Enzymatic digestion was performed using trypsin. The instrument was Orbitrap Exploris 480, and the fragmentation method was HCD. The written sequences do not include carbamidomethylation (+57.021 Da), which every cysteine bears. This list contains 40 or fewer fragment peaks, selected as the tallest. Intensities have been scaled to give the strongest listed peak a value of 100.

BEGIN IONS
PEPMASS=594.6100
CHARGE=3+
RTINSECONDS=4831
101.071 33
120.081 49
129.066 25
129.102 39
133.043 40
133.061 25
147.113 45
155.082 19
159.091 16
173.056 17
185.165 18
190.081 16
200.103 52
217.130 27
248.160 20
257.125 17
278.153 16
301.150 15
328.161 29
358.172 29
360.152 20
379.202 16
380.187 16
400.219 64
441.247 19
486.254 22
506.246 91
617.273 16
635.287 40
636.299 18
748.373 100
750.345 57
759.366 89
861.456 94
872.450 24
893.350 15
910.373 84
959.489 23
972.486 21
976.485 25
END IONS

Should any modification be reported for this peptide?
Yes. The peptide carries the following: deamidation on N1.

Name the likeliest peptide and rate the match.
N[Deamidated]GKVPFDICNQEMTK
Certainty: fairly confident, 95%

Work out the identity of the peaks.
147.113 -> y(1), 248.160 -> y(2), 379.202 -> y(3), 636.299 -> y(5), 750.345 -> y(6), 910.373 -> y(7), 173.056 -> b(2), 301.150 -> b(3), 400.219 -> b(4), 759.366 -> b(7), 380.187 -> b(7)^2+, 872.450 -> b(8), 129.102 -> y(1)-H2O, 893.350 -> y(7)-NH3, 360.152 -> internal PFD, 101.071 -> Q immonium, 120.081 -> F immonium, 133.043 -> C(cam) immonium